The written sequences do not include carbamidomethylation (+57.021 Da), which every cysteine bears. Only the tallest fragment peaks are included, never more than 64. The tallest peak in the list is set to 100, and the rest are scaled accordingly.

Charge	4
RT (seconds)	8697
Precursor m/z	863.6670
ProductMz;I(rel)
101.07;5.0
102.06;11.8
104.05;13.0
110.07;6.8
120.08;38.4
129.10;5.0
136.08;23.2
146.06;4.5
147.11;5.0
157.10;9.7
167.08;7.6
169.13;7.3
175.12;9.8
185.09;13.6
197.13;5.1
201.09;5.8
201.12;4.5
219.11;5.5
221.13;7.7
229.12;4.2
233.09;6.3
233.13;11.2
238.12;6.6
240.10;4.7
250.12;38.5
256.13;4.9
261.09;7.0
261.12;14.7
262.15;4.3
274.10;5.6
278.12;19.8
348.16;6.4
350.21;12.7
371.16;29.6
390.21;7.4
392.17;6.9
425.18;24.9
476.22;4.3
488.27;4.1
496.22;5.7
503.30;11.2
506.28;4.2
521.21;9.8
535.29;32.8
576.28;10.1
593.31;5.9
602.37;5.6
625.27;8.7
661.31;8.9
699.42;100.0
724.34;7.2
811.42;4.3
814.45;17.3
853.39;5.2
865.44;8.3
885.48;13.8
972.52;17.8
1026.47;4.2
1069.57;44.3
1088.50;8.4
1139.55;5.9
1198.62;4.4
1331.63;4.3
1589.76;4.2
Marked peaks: y6 = 699.42; y10 = 1069.57; a2 = 250.12; imm(F) = 120.08; y10^2 = 535.29; internal PSAD = 371.16; b3 = 425.18; imm(Y) = 136.08; b2 = 278.12; y9 = 972.52; y7 = 814.45; internal PY = 261.12; y8 = 885.48; internal SP = 185.09; imm(M) = 104.05; y6^2 = 350.21; imm(E) = 102.06; y4 = 503.30; internal PY-CO = 233.13; y1 = 175.12; internal PYME = 521.21; internal SP-CO = 157.10; b5 = 625.27; internal SP-H2O = 167.08; y3 = 390.21; internal VP-CO = 169.13; b6 = 724.34; b2-NH3 = 261.09; internal PYM = 392.17; imm(H) = 110.07; internal SPA-H2O = 238.12; internal FAE = 348.16; internal AE = 201.09; b4 = 496.22; y5 = 602.37; internal SAD = 274.10; internal FA = 219.11; b7 = 853.39; internal VP = 197.13; imm(Q) = 101.07; internal SPA = 256.13; internal TV = 201.12; y11 = 1198.62; y2 = 262.15; internal EV = 229.12; y14 = 1589.76; internal PAHTV = 506.28
Peptide: NYFAEVEQAAFSPAHTVPYMEPSADPVLQSR - 0.99
Elemental formula: C155H227N39O49S | Calculated mass: 3450.6191 Da | Matched intensity: 87% | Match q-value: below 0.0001 | Protein match: Peroxisomal catalase (CAT1, O13289) | Protein positions: 302-332 | Protein's organism: Candida albicans | Neutral mass: 3450.639 Da | Stretches of unproven order: N1-Y2, Q8-V17, P18-M20

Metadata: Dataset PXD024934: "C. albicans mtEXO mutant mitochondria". This sample is of Candida albicans origin. The sample: material: isolated mitochondria; extract: FASP trypsin digest. The protease used was trypsin. Spectra from LTQ Orbitrap Elite, fragmentation method HCD.